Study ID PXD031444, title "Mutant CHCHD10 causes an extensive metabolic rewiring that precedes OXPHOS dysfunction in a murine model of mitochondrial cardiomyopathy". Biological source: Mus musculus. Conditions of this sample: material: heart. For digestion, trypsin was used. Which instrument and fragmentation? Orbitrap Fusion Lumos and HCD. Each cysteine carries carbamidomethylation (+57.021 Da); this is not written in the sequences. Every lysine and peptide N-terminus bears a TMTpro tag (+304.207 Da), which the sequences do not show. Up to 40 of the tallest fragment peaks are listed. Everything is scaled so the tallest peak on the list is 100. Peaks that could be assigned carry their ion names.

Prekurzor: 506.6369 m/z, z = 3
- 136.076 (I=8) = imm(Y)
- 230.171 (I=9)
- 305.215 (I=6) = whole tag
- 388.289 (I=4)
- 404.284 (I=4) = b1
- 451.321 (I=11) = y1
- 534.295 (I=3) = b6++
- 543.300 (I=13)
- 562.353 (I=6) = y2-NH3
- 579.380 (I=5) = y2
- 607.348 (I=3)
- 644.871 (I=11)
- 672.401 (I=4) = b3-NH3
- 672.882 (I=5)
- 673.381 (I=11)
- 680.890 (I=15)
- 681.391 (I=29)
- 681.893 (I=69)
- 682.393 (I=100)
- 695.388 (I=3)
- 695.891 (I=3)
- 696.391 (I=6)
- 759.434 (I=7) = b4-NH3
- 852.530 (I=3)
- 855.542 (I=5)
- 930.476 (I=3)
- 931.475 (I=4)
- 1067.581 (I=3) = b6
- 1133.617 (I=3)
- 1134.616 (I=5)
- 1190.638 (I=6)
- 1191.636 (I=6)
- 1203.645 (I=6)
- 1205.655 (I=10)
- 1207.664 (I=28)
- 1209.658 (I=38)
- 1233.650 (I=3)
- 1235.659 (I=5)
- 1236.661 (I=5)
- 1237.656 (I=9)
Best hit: VRESYQK (prob. 0.90)
Modified residues: only the fixed ones; Cleavages seen: 3 of 6; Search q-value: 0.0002; Protein: NAD(P) transhydrogenase, mitochondrial (Nnt, Q61941)